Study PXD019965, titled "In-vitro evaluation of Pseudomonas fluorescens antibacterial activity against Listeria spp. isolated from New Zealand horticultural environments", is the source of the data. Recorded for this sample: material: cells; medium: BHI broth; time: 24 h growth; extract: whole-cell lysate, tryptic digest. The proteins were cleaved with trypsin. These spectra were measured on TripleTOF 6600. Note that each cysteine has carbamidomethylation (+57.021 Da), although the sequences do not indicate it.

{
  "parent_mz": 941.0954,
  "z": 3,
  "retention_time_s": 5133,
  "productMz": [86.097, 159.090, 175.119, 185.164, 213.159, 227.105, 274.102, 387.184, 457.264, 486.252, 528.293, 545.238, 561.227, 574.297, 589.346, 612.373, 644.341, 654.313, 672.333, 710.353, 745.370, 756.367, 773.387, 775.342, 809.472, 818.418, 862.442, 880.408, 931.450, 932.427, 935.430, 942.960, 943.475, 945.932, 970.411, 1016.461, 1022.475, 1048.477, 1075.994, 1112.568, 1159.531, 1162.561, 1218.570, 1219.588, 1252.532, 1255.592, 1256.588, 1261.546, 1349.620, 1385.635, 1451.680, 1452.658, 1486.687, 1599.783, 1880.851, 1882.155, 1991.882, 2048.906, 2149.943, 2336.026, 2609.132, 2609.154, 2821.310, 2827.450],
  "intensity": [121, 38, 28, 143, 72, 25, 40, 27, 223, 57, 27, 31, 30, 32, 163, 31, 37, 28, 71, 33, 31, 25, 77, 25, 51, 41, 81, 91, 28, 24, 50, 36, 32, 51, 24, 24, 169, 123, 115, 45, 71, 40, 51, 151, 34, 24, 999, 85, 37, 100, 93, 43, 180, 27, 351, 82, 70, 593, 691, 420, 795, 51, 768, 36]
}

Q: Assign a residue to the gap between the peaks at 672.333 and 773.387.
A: Difference 101.054, in line with threonine (T) (residue mass 101.048).

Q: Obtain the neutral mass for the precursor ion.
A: The calculation (m/z − 1.00728) × 3 returns 2820.264 Da.

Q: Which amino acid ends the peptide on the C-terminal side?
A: Arginine, R.

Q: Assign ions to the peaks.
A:
- 175.119: y1
- 589.346: y5
- 862.442: y8
- 1022.475: y9
- 1159.531: y10
- 1256.588: y11
- 1385.635: y12
- 1486.687: y13
- 1599.783: y14
- 880.408: y15 2+
- 945.932: y16 2+
- 1991.882: y17
- 2048.906: y18
- 2149.943: y19
- 2336.026: y20
- 1261.546: y22 2+
- 2609.132: y23
- 213.159: b2
- 486.252: b5
- 672.333: b6
- 773.387: b7
- 931.450: b9
- 1252.532: y22-H2O 2+
- 654.313: b6-H2O
- 185.164: a2
- 644.341: a6
- 935.430: prec-NH3 3+
- 274.102: int SGE
- 387.184: int GTDL
- 86.097: imm(L/I)
- 159.090: imm(W)

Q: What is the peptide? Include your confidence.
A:
1. LVSGEWTGTMCLTEPHCGTDLGMLR (prob. 99%)